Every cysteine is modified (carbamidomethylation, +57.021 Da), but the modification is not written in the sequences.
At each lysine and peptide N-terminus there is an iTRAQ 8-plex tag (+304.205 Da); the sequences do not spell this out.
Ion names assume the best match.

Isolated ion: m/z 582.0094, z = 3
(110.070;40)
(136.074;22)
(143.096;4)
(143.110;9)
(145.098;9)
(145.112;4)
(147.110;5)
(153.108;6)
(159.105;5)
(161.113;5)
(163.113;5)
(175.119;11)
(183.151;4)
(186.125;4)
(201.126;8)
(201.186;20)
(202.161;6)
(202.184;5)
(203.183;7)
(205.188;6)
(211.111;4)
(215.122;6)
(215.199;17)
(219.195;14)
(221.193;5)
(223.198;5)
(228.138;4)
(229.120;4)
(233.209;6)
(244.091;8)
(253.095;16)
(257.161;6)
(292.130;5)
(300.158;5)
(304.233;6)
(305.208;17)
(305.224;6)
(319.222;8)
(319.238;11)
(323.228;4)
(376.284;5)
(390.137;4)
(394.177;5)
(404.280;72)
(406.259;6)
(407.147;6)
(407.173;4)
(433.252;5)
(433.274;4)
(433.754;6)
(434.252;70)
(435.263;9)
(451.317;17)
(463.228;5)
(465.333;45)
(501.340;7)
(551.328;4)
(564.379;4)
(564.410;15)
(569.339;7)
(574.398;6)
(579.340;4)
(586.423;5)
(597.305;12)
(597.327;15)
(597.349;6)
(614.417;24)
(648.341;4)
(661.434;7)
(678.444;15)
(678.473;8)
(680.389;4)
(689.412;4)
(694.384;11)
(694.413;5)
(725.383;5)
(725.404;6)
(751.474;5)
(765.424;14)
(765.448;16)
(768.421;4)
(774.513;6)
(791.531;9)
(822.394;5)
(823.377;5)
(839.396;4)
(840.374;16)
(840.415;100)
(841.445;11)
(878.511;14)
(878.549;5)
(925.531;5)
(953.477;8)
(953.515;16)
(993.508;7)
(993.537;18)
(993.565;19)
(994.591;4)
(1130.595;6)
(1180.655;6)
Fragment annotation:
ion	m/z
y1 +R	175.119
y6	694.384
y7 +A	765.424
y8 +I	878.511
y9 +D	993.537
y10 +H	1130.595
b1 +V	404.280
b3 +PI	614.417
b4 +H	751.474
b5++ +D	433.754
y2-NH3	257.161
a1	376.284
a3	586.423
int. PIHD	463.228
immonium H	110.070
immonium Y	136.074
Candidate peptides:
1. VPIHDIAAVSYVR (prob. 0.99)
PTMs: only the fixed ones
Chemical formula: C73[13C]7H130N21[15N]O21
Theoretical neutral mass: 1742.9986 Da
Cleavages seen: 7 of 12
Taxon: Felis catus
Precursor neutral mass: 1743.006 Da

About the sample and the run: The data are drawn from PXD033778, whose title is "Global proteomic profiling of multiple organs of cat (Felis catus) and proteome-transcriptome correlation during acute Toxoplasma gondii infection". The sample under study is from Felis catus. The sample: time: 7 days post-infection. Proteolysis was carried out with trypsin. Spectra from TripleTOF 5600.